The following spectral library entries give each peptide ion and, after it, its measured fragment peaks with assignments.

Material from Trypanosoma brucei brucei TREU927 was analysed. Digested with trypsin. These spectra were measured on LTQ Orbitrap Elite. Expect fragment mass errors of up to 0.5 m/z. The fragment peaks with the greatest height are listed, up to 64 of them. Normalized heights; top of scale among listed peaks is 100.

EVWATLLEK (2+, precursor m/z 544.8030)
159.1   6 = imm(W)
166.1   10
183.1   8
187.2   6
201.2   13 = a(2)
211.1   12 = b(2)-H2O
219.1   6
229.1   8 = b(2)
258.2   7 = y(2)-H2O
276.2   14 = y(2)
343.3   5
389.3   17 = y(3)
397.2   44 = b(3)-H2O
398.2   8
421.7   6
430.8   74 = y(7)++
440.6   6
457.4   9
468.3   37 = b(4)-H2O
469.2   6 = b(4)-H2O iso1
471.4   5
499.3   7
502.4   52 = y(4)
503.4   8 = y(4) iso1
515.0   8
517.6   7
523.3   6
524.3   7
526.9   100
527.9   5
529.0   7
531.0   5
531.9   9
533.6   26
535.0   19
536.0   41 = precursor-H2O++
537.9   10
539.1   5
551.4   5
556.6   5
558.9   5
569.3   25 = b(5)-H2O
570.4   5 = b(5)-H2O iso1
596.6   9
603.4   63 = y(5)
604.4   10 = y(5) iso1
605.6   19
661.2   7
664.4   9
669.7   11
670.4   5
674.5   51 = y(6)
675.5   10 = y(6) iso1
679.5   5
682.5   6 = b(6)-H2O
684.6   7
693.6   5
701.8   5
795.6   7
860.6   44 = y(7)
861.6   12 = y(7) iso1
905.5   11
923.5   10
924.5   7
Reliability: 99%

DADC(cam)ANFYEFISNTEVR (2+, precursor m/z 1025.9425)
504.4   7 = y(4)
618.4   15 = y(5)
630.1   5 = b(6)-NH3
687.4   5 = y(6)-H2O
688.4   7 = y(6)-NH3
705.4   100 = y(6)
706.4   23 = y(6) iso1
777.3   9 = b(7)-NH3
794.4   14 = b(7)
818.5   25 = y(7)
819.5   10 = y(7) iso1
886.1   7
886.8   4
915.2   56
915.9   6
937.8   4
939.5   5 = b(8)-H2O
940.3   14
941.2   5
944.7   5
957.4   12 = b(8)
965.6   42 = y(8)
966.6   10 = y(8) iso1
994.3   6
995.3   13
999.2   4
1003.8   28
1004.6   14
1007.8   4
1008.7   14
1009.5   5
1010.2   5
1011.3   4
1069.6   7 = b(9)-NH3
1086.6   12 = b(9)
1094.6   25 = y(9)
1095.6   14 = y(9) iso1
1099.3   5
1113.7   20
1114.7   9
1149.8   5
1205.9   6
1206.7   13
1215.2   5
1216.5   7 = b(10)-NH3
1233.6   12 = b(10)
1239.7   4 = y(10)-H2O
1240.7   4
1242.1   6
1257.7   38 = y(10)
1258.7   20 = y(10) iso1
1328.7   13 = b(11)-H2O
1329.7   11 = b(11)-H2O iso1
1330.7   6
1346.6   34 = b(11)
1347.6   16 = b(11) iso1
1371.9   25
1372.7   14
1404.8   15 = y(11)
1405.8   8 = y(11) iso1
1416.8   10
1518.7   11 = y(12)
1519.9   5 = y(12) iso1
1877.9   6
Reliability: 99%

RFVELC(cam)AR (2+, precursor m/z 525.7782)
158.1   4 = y(1)-NH3
175.1   6 = y(1)
217.2   4
259.2   4
272.2   18
376.2   5
379.5   4
403.4   5 = b(3)
419.3   5
433.2   7
453.2   5
460.5   5
467.4   4
473.3   9
480.5   11
482.2   4
489.8   12
492.4   7
495.0   5
496.0   12
497.4   4
499.4   5
502.1   4
503.0   12
504.1   11
504.8   5
505.4   8
507.2   11
508.1   11
509.0   5
510.2   4
511.2   10
515.6   11
516.5   34 = precursor-H2O++
517.4   100
518.4   5
519.4   20 = y(4)
531.1   4
532.3   13 = b(4)
533.3   5 = b(4) iso1
552.0   4
598.4   5
599.7   5
608.8   4
617.8   4
618.6   4
645.4   7 = b(5)
646.4   5
648.4   6 = y(5)
653.7   5
669.1   5
686.6   5
714.5   4
747.5   8 = y(6)
748.5   4 = y(6) iso1
778.4   7
779.4   4
805.5   9 = b(6)
848.5   4 = a(7)
876.6   7
877.6   4
894.5   18 = y(7)
895.5   7 = y(7) iso1
991.7   7
Reliability: 99%

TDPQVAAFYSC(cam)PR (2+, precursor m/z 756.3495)
226.1   1
242.2   2
260.2   9
261.2   2
272.2   1 = y(2)
285.2   2
312.1   17
313.1   4
314.1   1
337.1   3
355.1   4
365.1   6
373.4   4
374.4   1
383.1   100
384.1   19
432.2   5 = y(3)
442.3   1
444.3   13
445.4   2
467.5   2
468.2   13
469.2   3
476.3   2
495.6   3
496.2   45
497.2   12
519.2   5 = y(4)
541.2   6 = b(5)
567.3   1
609.3   4
612.3   6 = b(6)
613.3   1 = b(6) iso1
639.7   2
642.8   1
648.4   45 = y(11)++
682.2   6 = y(5)
683.4   5 = b(7)
690.2   1
698.8   2
699.4   3
725.7   2
734.7   9
737.4   3
738.5   5
740.0   1
747.1   6
798.5   2
829.4   7 = y(6)
830.4   7 = b(8)
900.4   11 = y(7)
901.5   2 = y(7) iso1
934.2   2
934.9   1
963.5   2
971.4   14 = y(8)
972.4   3 = y(8) iso1
993.5   5 = b(9)
1035.6   2
1070.6   3 = y(9)
1080.6   5 = b(10)
1081.5   1 = b(10) iso1
1113.6   3
1114.6   2
Reliability: 99%